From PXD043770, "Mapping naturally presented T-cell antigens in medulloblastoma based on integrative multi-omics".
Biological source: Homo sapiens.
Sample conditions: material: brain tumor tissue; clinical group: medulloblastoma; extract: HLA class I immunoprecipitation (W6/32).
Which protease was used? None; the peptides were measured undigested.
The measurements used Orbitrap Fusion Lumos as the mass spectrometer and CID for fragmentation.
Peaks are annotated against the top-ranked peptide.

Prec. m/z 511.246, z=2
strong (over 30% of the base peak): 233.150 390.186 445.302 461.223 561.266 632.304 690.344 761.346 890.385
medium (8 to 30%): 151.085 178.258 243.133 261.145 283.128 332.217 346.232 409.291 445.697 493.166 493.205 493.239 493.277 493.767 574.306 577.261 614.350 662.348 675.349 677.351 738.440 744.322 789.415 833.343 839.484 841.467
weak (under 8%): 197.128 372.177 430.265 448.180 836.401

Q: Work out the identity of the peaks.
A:
261.15: y2
390.19: y3
461.22: y4
574.31: y5
836.40: y7
448.18: b4
561.27: b5
632.30: b6
761.35: b7
890.39: b8
243.13: y2-H2O
372.18: y3-H2O
744.32: b7-NH3

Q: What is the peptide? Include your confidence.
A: NAFDIAEEL, probability 99%